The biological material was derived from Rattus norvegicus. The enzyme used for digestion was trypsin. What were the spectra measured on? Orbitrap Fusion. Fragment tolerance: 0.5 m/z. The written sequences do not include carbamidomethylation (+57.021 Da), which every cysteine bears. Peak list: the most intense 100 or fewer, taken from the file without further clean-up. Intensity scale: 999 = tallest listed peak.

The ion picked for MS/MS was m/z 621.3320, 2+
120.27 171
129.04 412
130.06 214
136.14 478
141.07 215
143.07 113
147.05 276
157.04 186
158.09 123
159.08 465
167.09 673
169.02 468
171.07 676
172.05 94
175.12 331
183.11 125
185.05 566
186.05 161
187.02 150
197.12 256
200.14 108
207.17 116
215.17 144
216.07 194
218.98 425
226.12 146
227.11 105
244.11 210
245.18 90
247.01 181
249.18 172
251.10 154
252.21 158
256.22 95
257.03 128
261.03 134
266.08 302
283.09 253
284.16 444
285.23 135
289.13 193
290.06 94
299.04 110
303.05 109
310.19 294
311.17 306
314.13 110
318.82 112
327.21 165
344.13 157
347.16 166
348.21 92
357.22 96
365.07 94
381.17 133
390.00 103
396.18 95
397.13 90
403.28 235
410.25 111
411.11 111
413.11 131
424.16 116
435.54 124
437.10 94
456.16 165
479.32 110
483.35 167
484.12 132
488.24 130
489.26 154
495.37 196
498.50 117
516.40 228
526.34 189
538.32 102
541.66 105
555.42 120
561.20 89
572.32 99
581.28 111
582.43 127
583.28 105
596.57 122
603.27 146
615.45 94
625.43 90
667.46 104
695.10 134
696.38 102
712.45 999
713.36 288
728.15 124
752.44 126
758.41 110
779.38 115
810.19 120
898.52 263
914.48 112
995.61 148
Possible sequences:
- DMPSVPVLNAAK	confident, 99%
Modified residues: none | Share of listed intensity explained: 22% | Bond coverage: 8 of 11 | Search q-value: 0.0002 | From protein: Calmodulin-regulated spectrin-associated protein 2 (Camsap2, D4AEC2) | Position in protein: 357-368 | Protein's organism: Rattus norvegicus | Precursor neutral mass: 1240.649 Da | Stretches of unproven order: D1-M2, S4-V5
Explained peaks: 147.05 y1; 289.13 y3; 403.28 y4; 516.40 y5; 615.45 y6; 712.45 y7; 898.52 y9; 995.61 y10; 247.01 b2; 344.13 b3; 129.04 y1-H2O; 200.14 y2-H2O; 413.11 b4-H2O; 218.98 a2; 713.36 y7 isotope